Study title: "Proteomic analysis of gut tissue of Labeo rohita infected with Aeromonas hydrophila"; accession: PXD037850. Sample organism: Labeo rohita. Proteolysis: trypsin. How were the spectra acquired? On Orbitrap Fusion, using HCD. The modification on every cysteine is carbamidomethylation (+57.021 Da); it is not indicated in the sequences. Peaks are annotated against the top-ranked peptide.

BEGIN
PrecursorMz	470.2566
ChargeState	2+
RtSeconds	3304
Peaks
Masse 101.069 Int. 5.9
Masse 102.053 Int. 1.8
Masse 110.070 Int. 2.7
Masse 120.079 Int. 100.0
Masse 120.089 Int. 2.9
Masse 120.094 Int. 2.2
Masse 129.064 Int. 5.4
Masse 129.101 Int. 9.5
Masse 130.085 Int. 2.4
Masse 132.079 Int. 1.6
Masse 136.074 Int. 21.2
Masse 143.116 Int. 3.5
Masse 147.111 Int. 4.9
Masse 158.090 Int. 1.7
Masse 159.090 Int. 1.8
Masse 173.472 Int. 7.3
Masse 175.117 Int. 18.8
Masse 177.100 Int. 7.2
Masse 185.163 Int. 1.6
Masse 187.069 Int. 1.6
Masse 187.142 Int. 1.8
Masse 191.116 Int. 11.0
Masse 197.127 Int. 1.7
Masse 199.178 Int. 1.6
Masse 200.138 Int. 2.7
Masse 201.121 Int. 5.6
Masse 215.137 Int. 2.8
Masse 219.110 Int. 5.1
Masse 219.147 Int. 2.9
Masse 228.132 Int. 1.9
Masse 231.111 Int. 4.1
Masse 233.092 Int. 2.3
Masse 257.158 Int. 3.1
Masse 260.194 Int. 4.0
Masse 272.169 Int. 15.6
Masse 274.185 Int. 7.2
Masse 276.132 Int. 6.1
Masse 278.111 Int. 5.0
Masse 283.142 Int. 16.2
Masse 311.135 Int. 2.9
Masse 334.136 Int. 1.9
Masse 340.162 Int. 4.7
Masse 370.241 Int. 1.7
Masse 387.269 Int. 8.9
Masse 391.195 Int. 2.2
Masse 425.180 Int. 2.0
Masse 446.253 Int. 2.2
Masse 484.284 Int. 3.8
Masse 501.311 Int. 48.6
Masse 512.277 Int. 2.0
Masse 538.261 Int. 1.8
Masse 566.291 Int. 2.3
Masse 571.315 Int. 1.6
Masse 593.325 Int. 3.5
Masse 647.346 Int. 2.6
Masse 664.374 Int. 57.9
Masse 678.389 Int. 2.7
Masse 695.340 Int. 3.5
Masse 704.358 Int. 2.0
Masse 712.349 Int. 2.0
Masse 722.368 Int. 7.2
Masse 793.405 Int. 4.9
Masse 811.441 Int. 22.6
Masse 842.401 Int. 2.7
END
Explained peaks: y1 at 175.117 | y2 at 274.185 | y3 at 387.269 | y4 at 501.311 | y5 at 664.374 | y6 at 811.441 | b2 at 129.064 | b3 at 276.132 | y1-NH3 at 158.090 | y2-NH3 at 257.158 | y3-NH3 at 370.241 | y4-NH3 at 484.284 | y5-NH3 at 647.346 | a2 at 101.069 | internal-AF-CO at 191.116 | internal-NI-CO at 200.138 | internal-AF at 219.110 | internal-NI at 228.132 | internal-YN at 278.111 | internal-FY-CO at 283.142 | internal-FY at 311.135 | internal-YNI at 391.195 | internal-FYN at 425.180 | internal-FYNI at 538.261 | Imm-F at 120.079 | Imm-Y at 136.074
Peptide: GAFYNIVR [99%]
PTMs: none; Chemical formula: C44H66N12O11; Error: +1.3 ppm; Share of listed intensity explained: 73%; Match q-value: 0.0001